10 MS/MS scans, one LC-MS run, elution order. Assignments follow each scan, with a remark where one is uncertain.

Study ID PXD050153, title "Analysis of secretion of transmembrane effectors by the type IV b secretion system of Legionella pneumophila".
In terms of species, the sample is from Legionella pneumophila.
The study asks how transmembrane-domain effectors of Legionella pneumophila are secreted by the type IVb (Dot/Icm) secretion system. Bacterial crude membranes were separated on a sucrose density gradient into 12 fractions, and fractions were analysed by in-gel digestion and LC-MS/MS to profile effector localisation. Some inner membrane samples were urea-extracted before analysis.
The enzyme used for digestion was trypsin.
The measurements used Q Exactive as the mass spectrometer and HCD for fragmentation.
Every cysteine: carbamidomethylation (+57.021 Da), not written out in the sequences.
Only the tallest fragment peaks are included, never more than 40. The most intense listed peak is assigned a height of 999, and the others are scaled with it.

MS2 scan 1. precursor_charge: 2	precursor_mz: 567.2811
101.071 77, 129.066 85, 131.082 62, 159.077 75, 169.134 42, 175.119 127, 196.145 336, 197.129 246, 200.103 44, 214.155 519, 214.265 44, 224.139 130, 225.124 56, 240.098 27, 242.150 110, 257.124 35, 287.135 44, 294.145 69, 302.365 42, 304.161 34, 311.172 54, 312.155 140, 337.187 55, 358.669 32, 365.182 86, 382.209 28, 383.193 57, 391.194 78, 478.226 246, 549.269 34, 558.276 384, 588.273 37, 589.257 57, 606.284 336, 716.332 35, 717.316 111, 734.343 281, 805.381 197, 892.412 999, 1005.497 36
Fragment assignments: 101.07 is a(1) | 131.08 is int(SA-CO) | 159.08 is int(SA) | 175.12 is y(1) | 200.10 is int(AQ) | 214.16 is a(2) | 224.14 is b(2)-H2O | 225.12 is b(2)-NH3 | 242.15 is b(2) | 257.12 is int(QQ) | 287.14 is y(2)-NH3 | 304.16 is y(2) | 311.17 is b(3)-H2O | 312.16 is b(3)-NH3 | 358.67 is y(6)-H2O++ | 382.21 is b(4)-H2O | 383.19 is b(4)-NH3 | 391.19 is y(3) | 478.23 is y(4) | 558.28 is precursor-H2O++ | 588.27 is y(5)-H2O | 589.26 is y(5)-NH3 | 606.28 is y(5) | 716.33 is y(6)-H2O | 717.32 is y(6)-NH3 | 734.34 is y(6) | 805.38 is y(7) | 892.41 is y(8) | 1005.50 is y(9)
First choice: QISAQQSSER
Confidence: 99%

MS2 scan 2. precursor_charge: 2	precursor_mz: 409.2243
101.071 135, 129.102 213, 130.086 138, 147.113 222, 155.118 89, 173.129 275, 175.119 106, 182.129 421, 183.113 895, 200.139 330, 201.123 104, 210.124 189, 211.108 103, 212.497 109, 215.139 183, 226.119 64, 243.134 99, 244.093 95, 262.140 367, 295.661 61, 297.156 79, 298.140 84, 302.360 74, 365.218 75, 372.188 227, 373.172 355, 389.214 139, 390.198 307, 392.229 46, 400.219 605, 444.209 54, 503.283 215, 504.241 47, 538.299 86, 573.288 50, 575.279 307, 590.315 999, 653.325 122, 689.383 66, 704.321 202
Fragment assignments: 101.07 is a(1) | 129.10 is y(1)-H2O | 130.09 is y(1)-NH3 | 147.11 is y(1) | 200.14 is y(2)-H2O | 201.12 is y(2)-NH3 | 400.22 is precursor-H2O++ | 653.33 is b(6)-H2O | 689.38 is y(6)
First choice: QLDKDAK
Confidence: 70%

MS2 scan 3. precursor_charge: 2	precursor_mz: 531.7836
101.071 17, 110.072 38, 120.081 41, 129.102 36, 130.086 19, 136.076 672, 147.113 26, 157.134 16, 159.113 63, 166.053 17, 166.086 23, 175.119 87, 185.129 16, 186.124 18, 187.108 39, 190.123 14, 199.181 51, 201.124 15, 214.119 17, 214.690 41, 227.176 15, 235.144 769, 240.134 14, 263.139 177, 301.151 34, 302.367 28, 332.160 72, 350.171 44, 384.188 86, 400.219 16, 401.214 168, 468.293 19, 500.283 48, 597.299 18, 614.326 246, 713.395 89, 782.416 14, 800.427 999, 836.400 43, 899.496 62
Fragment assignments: 136.08 is immonium Y | 159.11 is int(VS-CO) | 175.12 is y(1) | 186.12 is int(VN-CO) | 187.11 is int(VS) | 214.12 is int(VN) | 235.14 is a(2) | 263.14 is b(2) | 301.15 is int(SVN) | 332.16 is b(3)-H2O | 350.17 is b(3) | 384.19 is y(3)-NH3 | 400.22 is int(VSVN) | 401.21 is y(3) | 500.28 is y(4) | 597.30 is y(5)-NH3 | 614.33 is y(5) | 713.40 is y(6) | 782.42 is y(7)-H2O | 800.43 is y(7) | 899.50 is y(8)
First choice: YVSVNVPER
Confidence: 99%

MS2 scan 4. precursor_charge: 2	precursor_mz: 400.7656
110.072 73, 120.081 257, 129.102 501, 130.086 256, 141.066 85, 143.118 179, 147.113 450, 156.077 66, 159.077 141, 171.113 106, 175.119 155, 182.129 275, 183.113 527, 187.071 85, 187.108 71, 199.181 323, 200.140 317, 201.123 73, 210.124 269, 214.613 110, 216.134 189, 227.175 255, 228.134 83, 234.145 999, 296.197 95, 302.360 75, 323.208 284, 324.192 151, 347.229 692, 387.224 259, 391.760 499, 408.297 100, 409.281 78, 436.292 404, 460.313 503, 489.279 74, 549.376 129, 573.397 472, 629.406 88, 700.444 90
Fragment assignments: 129.10 is y(1)-H2O | 130.09 is y(1)-NH3 | 147.11 is y(1) | 183.11 is int(IS-H2O) | 199.18 is int(II-CO) | 200.14 is a(2) | 201.12 is int(IS) | 210.12 is b(2)-H2O | 216.13 is y(2)-H2O | 227.18 is int(II) | 228.13 is b(2) | 234.15 is y(2) | 323.21 is b(3)-H2O | 324.19 is b(3)-NH3 | 347.23 is y(3) | 391.76 is precursor-H2O++ | 436.29 is b(4)-H2O | 460.31 is y(4) | 549.38 is b(5)-H2O | 573.40 is y(5)
First choice: QVIIISK
Confidence: 99%

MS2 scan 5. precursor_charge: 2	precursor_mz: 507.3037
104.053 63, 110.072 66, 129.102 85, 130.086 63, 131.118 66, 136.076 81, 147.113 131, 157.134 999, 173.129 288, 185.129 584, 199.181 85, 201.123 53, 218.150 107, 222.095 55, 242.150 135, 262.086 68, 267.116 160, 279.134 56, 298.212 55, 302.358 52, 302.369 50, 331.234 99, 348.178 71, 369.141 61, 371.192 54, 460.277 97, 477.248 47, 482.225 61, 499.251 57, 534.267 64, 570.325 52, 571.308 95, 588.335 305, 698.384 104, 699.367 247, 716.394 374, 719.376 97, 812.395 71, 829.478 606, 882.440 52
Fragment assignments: 129.10 is y(1)-H2O | 130.09 is y(1)-NH3 | 147.11 is y(1) | 157.13 is a(2) | 185.13 is b(2) | 201.12 is y(2)-NH3 | 218.15 is y(2) | 242.15 is int(LQ) | 298.21 is b(3) | 331.23 is y(3) | 371.19 is int(QEL) | 460.28 is y(4) | 499.25 is int(LQQE) | 570.33 is y(5)-H2O | 571.31 is y(5)-NH3 | 588.34 is y(5) | 698.38 is y(6)-H2O | 699.37 is y(6)-NH3 | 716.39 is y(6) | 829.48 is y(7)
First choice: ALLQQELAK
Confidence: 99%

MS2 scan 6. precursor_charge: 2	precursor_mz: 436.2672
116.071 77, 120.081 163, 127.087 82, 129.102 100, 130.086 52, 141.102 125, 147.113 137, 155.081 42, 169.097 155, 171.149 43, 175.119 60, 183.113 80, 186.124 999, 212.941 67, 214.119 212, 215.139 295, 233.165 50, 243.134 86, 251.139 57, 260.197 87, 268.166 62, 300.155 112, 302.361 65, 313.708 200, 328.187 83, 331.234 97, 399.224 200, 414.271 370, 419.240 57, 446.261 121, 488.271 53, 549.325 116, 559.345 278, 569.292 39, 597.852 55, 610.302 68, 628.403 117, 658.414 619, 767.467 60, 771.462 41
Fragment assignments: 129.10 is y(1)-H2O | 130.09 is y(1)-NH3 | 147.11 is y(1) | 186.12 is a(2) | 214.12 is b(2) | 260.20 is y(2) | 300.16 is int(LDA) | 328.19 is int(VLD) | 331.23 is y(3) | 399.22 is int(VLDA) | 446.26 is y(4) | 559.35 is y(5) | 658.41 is y(6)
First choice: NVVLDAIK
Confidence: 99%

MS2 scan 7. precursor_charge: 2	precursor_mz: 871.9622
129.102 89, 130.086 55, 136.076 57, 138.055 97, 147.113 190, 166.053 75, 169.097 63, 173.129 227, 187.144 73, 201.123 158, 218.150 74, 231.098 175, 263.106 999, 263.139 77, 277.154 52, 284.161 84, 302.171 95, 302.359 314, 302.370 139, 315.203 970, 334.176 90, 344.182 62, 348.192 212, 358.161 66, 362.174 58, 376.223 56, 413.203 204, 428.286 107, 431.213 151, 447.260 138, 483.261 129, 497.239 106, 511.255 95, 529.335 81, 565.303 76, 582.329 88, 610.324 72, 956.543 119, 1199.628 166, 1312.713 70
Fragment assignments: 129.10 is y(1)-H2O | 130.09 is y(1)-NH3 | 147.11 is y(1) | 169.10 is int(PA) | 173.13 is a(2) | 201.12 is b(2) | 218.15 is y(2) | 231.10 is int(TE) | 284.16 is b(3)-H2O | 302.17 is b(3) | 315.20 is y(3) | 344.18 is int(ITE) | 358.16 is int(EID) | 413.20 is b(4)-H2O | 428.29 is y(4) | 431.21 is b(4) | 529.34 is y(5) | 956.54 is y(9) | 1199.63 is y(11) | 1312.71 is y(12)
First choice: SITEIDQGEQITIPAK
Confidence: 99%

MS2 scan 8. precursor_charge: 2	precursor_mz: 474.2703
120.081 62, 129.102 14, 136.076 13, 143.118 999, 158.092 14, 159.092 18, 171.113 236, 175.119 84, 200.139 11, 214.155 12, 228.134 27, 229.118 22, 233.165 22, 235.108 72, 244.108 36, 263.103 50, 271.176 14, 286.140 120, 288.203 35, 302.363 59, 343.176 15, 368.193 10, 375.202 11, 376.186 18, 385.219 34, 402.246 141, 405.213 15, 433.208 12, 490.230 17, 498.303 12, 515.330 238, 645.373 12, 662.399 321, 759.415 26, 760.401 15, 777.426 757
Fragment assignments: 120.08 is immonium F | 143.12 is a(2) | 158.09 is y(1)-NH3 | 171.11 is b(2) | 175.12 is y(1) | 200.14 is int(IN-CO) | 228.13 is int(IN) | 229.12 is int(ID) | 235.11 is int(DF-CO) | 263.10 is int(DF) | 271.18 is y(2)-NH3 | 286.14 is b(3) | 288.20 is y(2) | 375.20 is int(FIN) | 376.19 is int(IDF) | 385.22 is y(3)-NH3 | 402.25 is y(3) | 405.21 is a(4) | 433.21 is b(4) | 490.23 is int(DFIN) | 498.30 is y(4)-NH3 | 515.33 is y(4) | 645.37 is y(5)-NH3 | 662.40 is y(5) | 759.42 is y(6)-H2O | 760.40 is y(6)-NH3 | 777.43 is y(6)
First choice: GIDFINLR
Confidence: 99%

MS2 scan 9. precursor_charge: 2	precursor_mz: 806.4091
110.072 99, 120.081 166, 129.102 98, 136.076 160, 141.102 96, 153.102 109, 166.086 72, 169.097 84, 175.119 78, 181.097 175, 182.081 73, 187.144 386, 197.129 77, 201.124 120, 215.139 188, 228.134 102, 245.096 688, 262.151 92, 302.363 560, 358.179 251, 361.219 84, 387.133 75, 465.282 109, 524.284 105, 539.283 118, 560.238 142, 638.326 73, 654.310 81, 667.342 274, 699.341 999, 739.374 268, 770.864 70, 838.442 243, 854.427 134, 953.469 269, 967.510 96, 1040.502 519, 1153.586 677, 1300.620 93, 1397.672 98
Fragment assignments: 136.08 is immonium Y | 175.12 is y(1) | 187.14 is a(2) | 197.13 is b(2)-H2O | 201.12 is int(LS) | 215.14 is b(2) | 245.10 is int(PM[Oxidation]) | 262.15 is y(2) | 358.18 is int(LPM[Oxidation]) | 361.22 is y(3) | 524.28 is y(4) | 560.24 is int(PM[Oxidation]LSD) | 638.33 is y(5) | 667.34 is y(12)-CH4SO++ | 699.34 is y(12)++ | 739.37 is y(6) | 838.44 is y(7) | 953.47 is y(8) | 1040.50 is y(9) | 1153.59 is y(10) | 1300.62 is y(11) | 1397.67 is y(12)
First choice: TLPM[Oxidation]LSDVTNYVSR
Confidence: 99%

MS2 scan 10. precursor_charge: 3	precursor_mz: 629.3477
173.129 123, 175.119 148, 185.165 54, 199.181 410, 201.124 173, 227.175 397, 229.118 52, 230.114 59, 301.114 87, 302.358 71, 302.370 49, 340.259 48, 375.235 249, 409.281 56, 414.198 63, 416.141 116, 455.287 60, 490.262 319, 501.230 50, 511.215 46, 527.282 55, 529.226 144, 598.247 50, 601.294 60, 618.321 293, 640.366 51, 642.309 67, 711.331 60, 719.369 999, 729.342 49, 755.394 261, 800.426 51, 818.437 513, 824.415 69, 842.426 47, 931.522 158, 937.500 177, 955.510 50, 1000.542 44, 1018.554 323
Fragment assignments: 173.13 is int(IS-CO) | 175.12 is y(1) | 199.18 is a(2) | 201.12 is int(IS) | 227.18 is b(2) | 229.12 is int(ID) | 230.11 is int(TQ) | 301.11 is int(DGQ) | 340.26 is b(3) | 375.24 is y(3) | 414.20 is int(IDGQ) | 416.14 is int(DGQD) | 455.29 is b(4) | 490.26 is y(4) | 601.29 is y(5)-NH3 | 618.32 is y(5) | 640.37 is b(6) | 719.37 is y(6) | 755.39 is b(7) | 800.43 is y(7)-H2O | 818.44 is y(7) | 931.52 is y(8) | 937.50 is b(9)-H2O | 955.51 is b(9) | 1000.54 is y(9)-H2O | 1018.55 is y(9)
First choice: ILIDGQDISLVTQDSLR
Confidence: 99%